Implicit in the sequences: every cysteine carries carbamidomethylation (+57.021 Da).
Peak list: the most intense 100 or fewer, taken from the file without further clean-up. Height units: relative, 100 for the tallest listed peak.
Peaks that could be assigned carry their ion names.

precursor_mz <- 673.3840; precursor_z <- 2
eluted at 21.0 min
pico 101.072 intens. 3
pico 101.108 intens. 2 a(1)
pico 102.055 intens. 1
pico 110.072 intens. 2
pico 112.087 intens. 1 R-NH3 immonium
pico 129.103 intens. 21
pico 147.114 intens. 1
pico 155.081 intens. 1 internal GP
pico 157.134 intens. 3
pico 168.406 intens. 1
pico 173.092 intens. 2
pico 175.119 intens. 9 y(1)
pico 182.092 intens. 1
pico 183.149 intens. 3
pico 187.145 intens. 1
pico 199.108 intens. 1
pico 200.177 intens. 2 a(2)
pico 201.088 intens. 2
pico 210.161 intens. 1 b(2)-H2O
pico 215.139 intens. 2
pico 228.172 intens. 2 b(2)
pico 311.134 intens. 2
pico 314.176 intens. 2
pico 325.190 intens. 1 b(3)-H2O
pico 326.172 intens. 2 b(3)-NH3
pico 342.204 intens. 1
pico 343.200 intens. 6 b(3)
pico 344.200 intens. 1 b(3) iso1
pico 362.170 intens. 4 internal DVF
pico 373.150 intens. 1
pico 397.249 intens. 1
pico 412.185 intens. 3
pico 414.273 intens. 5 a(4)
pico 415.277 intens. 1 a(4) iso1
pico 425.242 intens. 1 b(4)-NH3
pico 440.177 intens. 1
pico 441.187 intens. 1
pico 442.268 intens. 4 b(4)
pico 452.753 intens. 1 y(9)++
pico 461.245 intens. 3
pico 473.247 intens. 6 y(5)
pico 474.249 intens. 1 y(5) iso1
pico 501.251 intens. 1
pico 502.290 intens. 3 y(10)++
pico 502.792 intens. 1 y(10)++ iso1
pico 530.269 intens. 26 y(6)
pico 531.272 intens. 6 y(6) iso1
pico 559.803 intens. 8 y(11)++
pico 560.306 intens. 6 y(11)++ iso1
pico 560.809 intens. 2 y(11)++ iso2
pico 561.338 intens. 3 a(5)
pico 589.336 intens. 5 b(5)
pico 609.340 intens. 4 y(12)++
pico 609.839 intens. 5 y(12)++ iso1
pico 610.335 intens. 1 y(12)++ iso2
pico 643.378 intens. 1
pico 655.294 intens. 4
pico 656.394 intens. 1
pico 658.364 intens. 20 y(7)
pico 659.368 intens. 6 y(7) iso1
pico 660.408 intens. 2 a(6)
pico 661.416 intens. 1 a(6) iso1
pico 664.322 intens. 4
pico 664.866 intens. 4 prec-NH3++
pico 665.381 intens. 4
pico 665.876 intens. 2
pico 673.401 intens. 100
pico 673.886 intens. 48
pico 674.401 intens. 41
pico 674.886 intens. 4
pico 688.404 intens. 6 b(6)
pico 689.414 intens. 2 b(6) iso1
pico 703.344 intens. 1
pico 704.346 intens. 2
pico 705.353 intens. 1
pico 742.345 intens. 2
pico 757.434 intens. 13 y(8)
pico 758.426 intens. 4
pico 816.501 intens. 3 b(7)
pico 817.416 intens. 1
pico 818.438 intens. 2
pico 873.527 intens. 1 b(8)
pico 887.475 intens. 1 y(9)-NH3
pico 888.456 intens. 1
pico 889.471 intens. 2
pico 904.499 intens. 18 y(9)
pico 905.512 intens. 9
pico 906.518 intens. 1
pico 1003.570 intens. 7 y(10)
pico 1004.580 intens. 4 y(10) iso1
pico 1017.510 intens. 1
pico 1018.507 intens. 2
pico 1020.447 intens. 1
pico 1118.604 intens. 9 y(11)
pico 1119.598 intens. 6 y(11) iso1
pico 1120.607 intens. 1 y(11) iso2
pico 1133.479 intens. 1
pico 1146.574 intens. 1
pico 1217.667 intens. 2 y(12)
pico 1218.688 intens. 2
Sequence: KVDVFVKGPGSGR, near certain, 99%
Modifications: none; Precursor mass error: +1.5 ppm; Matched intensity: 43%; Cleavages seen: 9 of 12; Protein: Small ribosomal subunit protein uS11 (rpsK, Q0RRP5); Location: 86-98; Species: Frankia alni; Neutral mass: 1344.753 Da; Order not shown by the fragments: P9-G12

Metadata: Sample organism: Frankia alni ACN14a. Protease for the digest: trypsin. Instrument for these spectra: Q Exactive.